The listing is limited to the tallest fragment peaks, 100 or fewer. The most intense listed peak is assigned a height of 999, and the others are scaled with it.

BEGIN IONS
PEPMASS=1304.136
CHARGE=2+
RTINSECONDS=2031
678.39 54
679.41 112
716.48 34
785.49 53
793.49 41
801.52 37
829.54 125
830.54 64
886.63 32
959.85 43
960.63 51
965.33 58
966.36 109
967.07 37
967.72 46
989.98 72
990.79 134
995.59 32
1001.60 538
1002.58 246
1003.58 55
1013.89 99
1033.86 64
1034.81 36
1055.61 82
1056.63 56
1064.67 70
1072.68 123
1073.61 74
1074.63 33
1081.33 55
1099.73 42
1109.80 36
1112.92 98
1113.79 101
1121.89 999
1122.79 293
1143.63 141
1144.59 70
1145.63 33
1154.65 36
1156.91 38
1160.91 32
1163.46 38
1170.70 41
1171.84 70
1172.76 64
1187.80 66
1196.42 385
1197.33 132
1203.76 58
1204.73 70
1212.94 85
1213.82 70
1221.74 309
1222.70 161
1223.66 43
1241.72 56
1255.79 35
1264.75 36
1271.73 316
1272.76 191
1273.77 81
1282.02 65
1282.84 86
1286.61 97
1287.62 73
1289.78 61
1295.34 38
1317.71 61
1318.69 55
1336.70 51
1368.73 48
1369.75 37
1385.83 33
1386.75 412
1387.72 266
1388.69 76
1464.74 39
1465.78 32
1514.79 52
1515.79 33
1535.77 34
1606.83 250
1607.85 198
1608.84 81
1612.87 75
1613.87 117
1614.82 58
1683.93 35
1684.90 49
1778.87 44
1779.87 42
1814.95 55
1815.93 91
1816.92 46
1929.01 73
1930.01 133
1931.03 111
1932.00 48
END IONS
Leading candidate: TDTERLIGDAAKNQVAMN[+0.9840]PTNTVF [low, 50%]; TDTERLIGDAAKN[+0.9840]QVAMNPTNTVF [very low, 30%]; TDTERLIGDAAKNQ[+0.9840]VAMNPTNTVF [very low, 10%]
Same sequence; the site is what is uncertain.
Protein: Heat shock cognate 71 kDa protein (HSPA8, P11142); Neutral mass: 2606.257 Da
Matched peaks, taking the likeliest candidate:
678.39 → y6
793.49 → y7
995.59 → y9
1222.70 → y11
1336.70 → y12
1464.74 → y13
1535.77 → y14
1606.83 → y15
1778.87 → y17
1196.42 → y22(2+)
716.48 → b6
829.54 → b7
886.63 → b8
1001.60 → b9
1072.68 → b10
1143.63 → b11
1271.73 → b12
1385.83 → b13
1612.87 → b15
1683.93 → b16
1814.95 → b17
1930.01 → b18
1121.89 → b21(2+)
1221.74 → b23(2+)
1204.73 → y11-H2O
1055.61 → b10-NH3
1368.73 → b13-NH3
801.52 → a7
830.54 → b7 M+1
1002.58 → b9 M+1
1056.63 → b10-NH3 M+1
1073.61 → b10 M+1
1144.59 → b11 M+1
1223.66 → y11 M+1
1272.76 → b12 M+1
1369.75 → b13-NH3 M+1
1465.78 → y13 M+1
1607.85 → y15 M+1
1779.87 → y17 M+1
1931.03 → b18 M+1

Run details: Sample species: Homo sapiens. Recorded for this sample: strain: MCF-10A; material: cells, GFP-CELF1 immunoprecipitate gel band; genotype: overexpression of GFP-tagged wild-type CELF1; extract: chymotrypsin digest. Proteins were cut into peptides with chymotrypsin. Instrument used: Orbitrap Fusion Lumos. Fragmentation used: CID. The fragment scans are low resolution (about ±0.5 m/z).